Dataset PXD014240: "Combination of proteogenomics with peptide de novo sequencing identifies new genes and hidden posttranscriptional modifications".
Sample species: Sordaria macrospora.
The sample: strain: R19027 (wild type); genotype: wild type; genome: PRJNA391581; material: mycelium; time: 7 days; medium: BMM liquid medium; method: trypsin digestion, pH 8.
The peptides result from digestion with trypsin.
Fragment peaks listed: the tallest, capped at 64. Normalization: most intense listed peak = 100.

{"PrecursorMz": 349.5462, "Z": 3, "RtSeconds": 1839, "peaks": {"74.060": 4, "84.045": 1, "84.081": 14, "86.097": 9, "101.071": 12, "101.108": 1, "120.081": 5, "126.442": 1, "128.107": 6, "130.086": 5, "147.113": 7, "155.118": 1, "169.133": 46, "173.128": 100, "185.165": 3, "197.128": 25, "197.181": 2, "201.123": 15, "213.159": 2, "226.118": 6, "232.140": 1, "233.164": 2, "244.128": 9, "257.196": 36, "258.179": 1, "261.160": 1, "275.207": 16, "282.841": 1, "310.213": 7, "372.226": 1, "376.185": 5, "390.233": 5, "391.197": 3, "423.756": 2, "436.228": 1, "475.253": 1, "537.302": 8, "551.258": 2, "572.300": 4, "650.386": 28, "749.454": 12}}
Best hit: TVPVLFDKK
Confidence: 0.99
Competing matches: none close
Mods: none | Elemental formula: C50H83N11O13 | Calculated monoisotopic mass: 1045.6172 Da | Error: -0.4 ppm | Share of listed intensity explained: 91% | Bonds covered: 7 of 8 | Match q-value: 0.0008 | Organism: Sordaria macrospora | Specificity: one end was not made by the enzyme | Residues the ladder does not order: T1-V2
Labelled peaks: y1^2+ at 74.060; imm. K-NH3 at 84.081; imm. L/I at 86.097; imm. K at 101.108; imm. F at 120.081; y1-NH3 at 130.086; y1 at 147.113; VP-CO internal at 169.133; a2 at 173.128; VL-CO internal at 185.165; VP internal at 197.128; b2 at 201.123; VL internal at 213.159; LF-CO internal at 233.164; DK internal at 244.128; y2-H2O at 257.196; y2-NH3 at 258.179; LF internal at 261.160; y2 at 275.207; y7^3+ at 282.841; PVL internal at 310.213; y3-H2O at 372.226; LFD internal at 376.185; y3 at 390.233; FDK internal at 391.197; y7^2+ at 423.756; VLFD internal at 475.253; y4 at 537.302; y5 at 650.386; y6 at 749.454